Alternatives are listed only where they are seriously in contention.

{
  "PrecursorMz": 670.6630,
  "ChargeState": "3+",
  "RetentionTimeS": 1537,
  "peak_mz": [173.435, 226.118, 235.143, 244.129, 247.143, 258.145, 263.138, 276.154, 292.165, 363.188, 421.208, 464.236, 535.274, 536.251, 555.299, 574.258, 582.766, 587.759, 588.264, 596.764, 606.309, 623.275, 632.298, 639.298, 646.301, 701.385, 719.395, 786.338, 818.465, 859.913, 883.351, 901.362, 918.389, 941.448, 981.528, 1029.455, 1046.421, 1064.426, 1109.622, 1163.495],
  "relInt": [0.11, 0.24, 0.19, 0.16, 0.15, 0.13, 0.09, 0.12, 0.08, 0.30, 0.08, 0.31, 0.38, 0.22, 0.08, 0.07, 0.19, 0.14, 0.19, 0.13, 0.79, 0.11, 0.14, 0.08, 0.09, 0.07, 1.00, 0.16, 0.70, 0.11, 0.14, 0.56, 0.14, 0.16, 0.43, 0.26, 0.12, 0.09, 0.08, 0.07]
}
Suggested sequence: KYEDSYDKYVLAATSEK, 99%
Modifications: none
Share of listed intensity explained: 80%
Protein: Probable cytosol aminopeptidase (pepA, Q8RHT8)
Protein positions: 8-24
Taxon: Fusobacterium nucleatum
Observed mass: 2008.967 Da
Explained peaks:
y(7) 719.40
y(6) 606.31
y(8) 818.47
b(7) 901.36
y(9) 981.53
y(5) 535.27
y(4) 464.24
y(3) 363.19
b(8) 1029.46
b(9)-H2O^2 M+1 588.26
YV-CO internal 235.14
b(6) 786.34
DK internal 244.13
y(16)^2 941.45
b(7)-H2O 883.35
b(9)-H2O^2 587.76
b(9)^2 596.76
y(2)-H2O 258.15
y(2) 276.15
y(15)^2 859.91
b(5) 623.28
YV internal 263.14
b(10)^2 646.30
b(2) 292.17
y(10) 1109.62
b(3) 421.21
y(7)-H2O 701.39

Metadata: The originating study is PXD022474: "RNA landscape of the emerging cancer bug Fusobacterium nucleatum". The sample was sourced from Fusobacterium nucleatum subsp. nucleatum ATCC 23726. Recorded for this sample: strain: ATCC 23726. The sample was digested using trypsin. The instrument in this experiment was Orbitrap Fusion; ions were fragmented by HCD.